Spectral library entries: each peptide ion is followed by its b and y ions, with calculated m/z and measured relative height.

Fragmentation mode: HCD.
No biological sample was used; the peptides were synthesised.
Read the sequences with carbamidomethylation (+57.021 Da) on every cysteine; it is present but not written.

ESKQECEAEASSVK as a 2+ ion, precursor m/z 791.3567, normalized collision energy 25
147.113 15 y1
246.181 9 y2
333.213 17 y3
345.177 20 b3
346.185 2 y7^2+
420.245 14 y4
473.235 19 b4
491.282 34 y5
581.738 4 b10^2+
602.278 25 b5
619.272 7 y11^2+
620.325 14 y6
683.319 100 y12^2+
691.362 18 y7
726.835 92 y13^2+
762.309 8 b6
820.405 15 y8
891.351 7 b7
962.388 8 b8
980.435 53 y9
1091.431 16 b9
1109.478 55 y10
1162.468 10 b10
1237.536 59 y11
1249.500 7 b11
1336.532 6 b12
1435.601 9 b13

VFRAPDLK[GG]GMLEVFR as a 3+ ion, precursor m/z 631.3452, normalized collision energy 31
175.119 7 y1
322.187 7 y2
403.245 5 b3
421.256 9 y3
426.226 2 y7^2+
474.282 6 b4
521.296 16 b8^2+
547.295 13 y8^2+
549.806 4 b9^2+
550.298 25 y4
603.837 6 y9^2+
615.327 4 b10^2+
663.382 34 y5
671.869 2 b11^2+
686.362 40 b6
709.877 3 y11^2+
794.423 20 y6
799.446 27 b7
823.446 11 y13^2+
851.444 100 y7
896.980 11 y14^2+
1041.584 3 b8
1093.582 4 y8

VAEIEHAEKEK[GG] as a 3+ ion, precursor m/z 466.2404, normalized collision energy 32
171.113 20 b2
300.155 2 b3
428.220 32 y6^2+
492.741 15 y7^2+
518.293 12 y3
549.283 28 y8^2+
613.804 38 y9^2+
647.336 17 y4
649.323 100 y10^2+
718.373 44 y5
855.432 36 y6
984.474 22 y7
1007.516 4 b9
1097.559 6 y8

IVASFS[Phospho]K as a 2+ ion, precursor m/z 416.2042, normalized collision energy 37
147.113 100 y1
213.160 52 b2
314.111 8 y2
619.249 7 y5

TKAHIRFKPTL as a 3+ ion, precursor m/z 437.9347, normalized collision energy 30
132.102 6 y1
230.150 9 b2
233.150 4 y2
301.187 3 b3
330.202 17 y3
381.237 1 y6^2+
491.801 9 b8^2+
506.309 16 y8^2+
540.327 5 b9^2+
541.827 100 y9^2+
590.851 3 b10^2+
605.875 16 y10^2+
761.467 2 y6
874.551 5 y7